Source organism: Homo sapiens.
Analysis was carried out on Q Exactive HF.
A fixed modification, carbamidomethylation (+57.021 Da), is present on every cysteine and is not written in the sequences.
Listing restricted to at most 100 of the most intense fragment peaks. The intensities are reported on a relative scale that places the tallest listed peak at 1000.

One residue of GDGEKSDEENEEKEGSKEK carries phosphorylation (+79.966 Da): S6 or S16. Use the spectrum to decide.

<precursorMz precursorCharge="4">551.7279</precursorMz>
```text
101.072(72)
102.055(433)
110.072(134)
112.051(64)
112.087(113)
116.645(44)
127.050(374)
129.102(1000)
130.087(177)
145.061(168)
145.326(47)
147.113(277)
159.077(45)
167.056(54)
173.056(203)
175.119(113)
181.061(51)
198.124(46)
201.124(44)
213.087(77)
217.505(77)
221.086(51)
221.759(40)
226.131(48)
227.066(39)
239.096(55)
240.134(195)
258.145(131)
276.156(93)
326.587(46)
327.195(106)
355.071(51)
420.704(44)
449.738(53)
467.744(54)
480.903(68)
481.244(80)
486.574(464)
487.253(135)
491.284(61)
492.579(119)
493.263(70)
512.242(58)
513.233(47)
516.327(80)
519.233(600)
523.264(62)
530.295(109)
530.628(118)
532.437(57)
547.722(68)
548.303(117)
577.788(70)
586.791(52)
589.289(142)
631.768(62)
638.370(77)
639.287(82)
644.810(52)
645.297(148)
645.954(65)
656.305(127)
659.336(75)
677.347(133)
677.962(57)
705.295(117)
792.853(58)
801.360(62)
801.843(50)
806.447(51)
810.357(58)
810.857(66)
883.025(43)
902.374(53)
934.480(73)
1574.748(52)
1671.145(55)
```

Modification site S6, peptide GDGEKS[Phospho]DEENEEKEGSKEK. The ion evidence from y5 at 548.303, y10^2+ at 589.289 and y6 at 677.347 matches a modified S6 and not a modification on S16.

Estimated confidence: very strong
Annotation: 129.10 is y1-H2O; 102.06 is imm(E); 147.11 is y1; 173.06 is b2; 130.09 is y1-NH3; 145.06 is a2; 645.30 is y11-NH3^2+; 589.29 is y10^2+; 677.35 is y6; 258.15 is y2-H2O; 548.30 is y5; 530.30 is y5-H2O; 276.16 is y2; 659.34 is y6-H2O; 934.48 is y8; 810.86 is y14-H3PO4^2+ isotope; 523.26 is y9-H2O^2+; 491.28 is y4; 810.36 is y14-H3PO4^2+; 467.74 is y8^2+; 644.81 is y11-H2O^2+